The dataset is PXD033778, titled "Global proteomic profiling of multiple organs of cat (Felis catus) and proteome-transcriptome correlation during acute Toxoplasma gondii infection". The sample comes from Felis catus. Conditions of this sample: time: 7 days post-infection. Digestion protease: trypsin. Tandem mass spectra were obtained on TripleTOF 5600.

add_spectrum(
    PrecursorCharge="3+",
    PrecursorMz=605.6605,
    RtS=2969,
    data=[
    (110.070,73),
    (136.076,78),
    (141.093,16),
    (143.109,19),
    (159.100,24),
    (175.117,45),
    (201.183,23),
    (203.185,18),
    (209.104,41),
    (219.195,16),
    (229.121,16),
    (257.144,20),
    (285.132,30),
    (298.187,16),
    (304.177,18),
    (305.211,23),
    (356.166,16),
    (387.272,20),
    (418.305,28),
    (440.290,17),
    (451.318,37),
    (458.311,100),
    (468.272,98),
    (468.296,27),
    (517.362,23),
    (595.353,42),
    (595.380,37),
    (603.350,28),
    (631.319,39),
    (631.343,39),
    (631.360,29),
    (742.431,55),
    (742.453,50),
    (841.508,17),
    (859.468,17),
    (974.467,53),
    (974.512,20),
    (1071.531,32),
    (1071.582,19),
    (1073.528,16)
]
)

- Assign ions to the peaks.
  175.117 y1 +R, 387.272 y3 +LV, 458.311 y4 +A, 298.187 y5^2+ +H, 742.431 y6 +F, 841.508 y7 +V, 468.272 b1 +(itraq8)-Y, 631.343 b2 +Y, 974.467 b5 +IDD, 1073.528 b6 +V, 603.350 a2, 209.104 internal HA, 285.132 internal FH, 110.070 H immonium, 136.076 Y immonium, 305.211 whole tag

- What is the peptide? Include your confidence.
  {"(itraq8)-YYIDDVFHALVR": "confident, 99%"}

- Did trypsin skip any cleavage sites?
  No, none.

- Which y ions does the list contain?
  y1, y3, y4, y5, y6 and y7.

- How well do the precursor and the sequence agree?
  Taking 605.6629 as the calculated m/z, the error equals -4.0 ppm.

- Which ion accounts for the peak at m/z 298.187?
  Ion y5^2+ is the peak at m/z 298.187: the last 5 residues (HALVR), charge 2+.